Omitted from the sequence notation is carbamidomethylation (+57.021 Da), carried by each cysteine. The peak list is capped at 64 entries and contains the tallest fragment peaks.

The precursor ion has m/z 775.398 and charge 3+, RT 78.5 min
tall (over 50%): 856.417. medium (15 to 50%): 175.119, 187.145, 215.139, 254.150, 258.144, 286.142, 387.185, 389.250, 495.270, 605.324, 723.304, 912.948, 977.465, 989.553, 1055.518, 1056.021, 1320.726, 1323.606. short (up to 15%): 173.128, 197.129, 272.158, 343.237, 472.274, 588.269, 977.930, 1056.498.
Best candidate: ITGVEIPFYEADIRDTDTLR
Estimated confidence: 0.90
Molecular formula: C103H162N26O35; Calculated mass: 2323.1696 Da; Share of listed intensity explained: 77%; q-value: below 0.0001; Protein match: UDP-glucose 4-epimerase (galE-1, A0A0H2ZN75); Protein positions: 49-68; Organism: Streptococcus pneumoniae; Neutral mass: 2323.172 Da; Residues the ladder does not order: I1-T2, P7-D12, I13-D15, T16-D17, T18-L19
Peak identities: 856.417 = y14++, 389.250 = y3, 1056.021 = y18++ M+1, 495.270 = y8++, 254.150 = b3-H2O, 977.465 = y16++, 175.119 = y1, 1055.518 = y18++, 387.185 = int. TGVE, 215.139 = b2, 187.145 = a2, 605.324 = y5, 258.144 = int. TGV, 989.553 = y8, 912.948 = y15++, 197.129 = b2-H2O, 272.158 = b3

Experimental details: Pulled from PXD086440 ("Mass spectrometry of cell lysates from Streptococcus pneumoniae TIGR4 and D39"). Species listed for the study: Streptococcus pneumoniae TIGR4 and Streptococcus pneumoniae D39. Cell lysates of Streptococcus pneumoniae strains TIGR4, a TIGR4 prp deletion mutant and D39 were fractionated by size-exclusion chromatography to identify an unknown protease. Protein bands from SDS-PAGE of the collected fractions were excised and identified by LC-MS/MS. Experimental condition: strain: D39; genotype: wild type; material: cell lysate; extract: size-exclusion fractions 4-5, >10 kDa, SDS-PAGE band. Proteins were cut into peptides with trypsin. MS/MS acquired on Q Exactive HF.